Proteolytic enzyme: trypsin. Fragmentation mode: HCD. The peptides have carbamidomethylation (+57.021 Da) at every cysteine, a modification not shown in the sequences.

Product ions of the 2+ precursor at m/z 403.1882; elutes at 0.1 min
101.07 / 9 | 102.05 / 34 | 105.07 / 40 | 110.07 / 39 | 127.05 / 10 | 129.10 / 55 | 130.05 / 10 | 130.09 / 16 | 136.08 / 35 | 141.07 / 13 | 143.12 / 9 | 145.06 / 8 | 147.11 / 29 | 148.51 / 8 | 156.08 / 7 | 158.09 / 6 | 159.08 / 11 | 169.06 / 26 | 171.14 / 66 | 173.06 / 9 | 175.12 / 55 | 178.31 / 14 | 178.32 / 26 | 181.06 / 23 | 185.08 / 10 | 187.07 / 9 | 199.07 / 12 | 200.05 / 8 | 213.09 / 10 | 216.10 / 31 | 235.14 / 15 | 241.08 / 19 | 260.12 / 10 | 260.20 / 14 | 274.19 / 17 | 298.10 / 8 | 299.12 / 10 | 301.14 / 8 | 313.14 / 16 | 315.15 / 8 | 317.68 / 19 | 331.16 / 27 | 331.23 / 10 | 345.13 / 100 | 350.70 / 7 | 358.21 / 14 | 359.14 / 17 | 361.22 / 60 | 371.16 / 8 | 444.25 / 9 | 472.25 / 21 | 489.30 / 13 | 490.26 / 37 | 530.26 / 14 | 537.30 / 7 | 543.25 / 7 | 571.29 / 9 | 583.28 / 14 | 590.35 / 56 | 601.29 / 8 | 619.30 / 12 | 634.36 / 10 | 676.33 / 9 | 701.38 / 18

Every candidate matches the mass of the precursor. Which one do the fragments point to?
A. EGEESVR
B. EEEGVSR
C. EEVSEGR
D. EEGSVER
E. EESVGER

Answer: A

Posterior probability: 99%
What each peak is:
361.22 y3
175.12 y1
490.26 y4
102.05 a1
169.06 b2-H2O
472.25 y4-H2O
274.19 y2
619.30 y5
159.08 a2
187.07 b2
676.33 y6
601.29 y5-H2O
298.10 b3-H2O
158.09 y1-NH3